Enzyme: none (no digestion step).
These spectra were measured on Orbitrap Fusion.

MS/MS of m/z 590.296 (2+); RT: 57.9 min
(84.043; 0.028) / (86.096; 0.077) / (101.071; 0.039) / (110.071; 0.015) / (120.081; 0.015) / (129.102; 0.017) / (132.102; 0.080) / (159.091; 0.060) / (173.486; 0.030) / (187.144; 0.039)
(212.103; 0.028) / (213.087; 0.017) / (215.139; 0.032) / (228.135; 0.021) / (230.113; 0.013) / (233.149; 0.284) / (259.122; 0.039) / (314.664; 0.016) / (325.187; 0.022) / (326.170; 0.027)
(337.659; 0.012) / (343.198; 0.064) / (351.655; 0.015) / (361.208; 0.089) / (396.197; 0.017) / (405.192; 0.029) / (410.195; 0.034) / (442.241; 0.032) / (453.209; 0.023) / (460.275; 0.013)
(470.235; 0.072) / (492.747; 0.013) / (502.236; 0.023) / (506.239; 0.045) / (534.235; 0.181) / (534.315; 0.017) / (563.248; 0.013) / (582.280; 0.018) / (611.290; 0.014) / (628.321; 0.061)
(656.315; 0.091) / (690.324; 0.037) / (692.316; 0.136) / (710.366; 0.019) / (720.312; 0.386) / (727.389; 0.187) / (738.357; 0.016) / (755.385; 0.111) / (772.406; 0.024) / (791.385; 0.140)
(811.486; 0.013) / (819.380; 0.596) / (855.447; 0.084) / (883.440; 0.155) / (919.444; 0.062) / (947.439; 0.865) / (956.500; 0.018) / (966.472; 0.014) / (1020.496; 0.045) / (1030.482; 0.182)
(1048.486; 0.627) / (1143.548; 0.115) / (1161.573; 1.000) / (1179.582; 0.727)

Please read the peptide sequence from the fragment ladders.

The precursor appears at m/z 590.296 with charge 2+; its neutral mass is 1178.577 Da.

y ladder, read from the C-terminal end, beginning with water plus a proton (19.018):
y1 132.102: +113.084 = L/I
y2 233.149: +101.047 = T
y3 361.208: +128.059 = Q
y4 460.275: +99.067 = V
Whole peptide (MH+) minus the last y ion: 719.31 = an open gap

b series, read from the N-terminus, starting from a proton (1.007):
b? 405.192: +404.185 = an open gap
b? 534.235: +129.043 = E
b? 720.312: +186.077 = W
b? 819.380: +99.068 = V
b? 947.439: +128.059 = Q
b? 1048.486: +101.047 = T
Subtract the last b ion from the whole peptide (MH+, less water): 113.09 = L/I

These singly charged ions give only part of the sequence: <gap 404.185>EWVQTL. L stands for leucine or isoleucine, which have the same mass.

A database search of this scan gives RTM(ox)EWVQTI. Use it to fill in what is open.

404.185 Da is RTM(ox), whose residues add up to 404.184.
Peptide mass: 1178.575 Da (calculated).

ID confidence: 99%
Peak assignments:
86.096,imm. L/I
101.071,imm. Q
132.102,y1
159.091,imm. W
212.103,int QT-H2O
215.139,y2-H2O
228.135,int VQ
230.113,int QT
233.149,y2
343.198,y3-H2O
351.655,b5-H2O++
361.208,y3
405.192,b3
410.195,b6++
460.275,y4
470.235,b4-CH4SO
506.239,a4
534.235,b4
656.315,b5-CH4SO
692.316,a5
720.312,b5
755.385,b6-CH4SO
791.385,a6
819.380,b6
883.440,b7-CH4SO
919.444,a7
947.439,b7
1020.496,a8
1030.482,b8-H2O
1048.486,b8
1179.582,precursor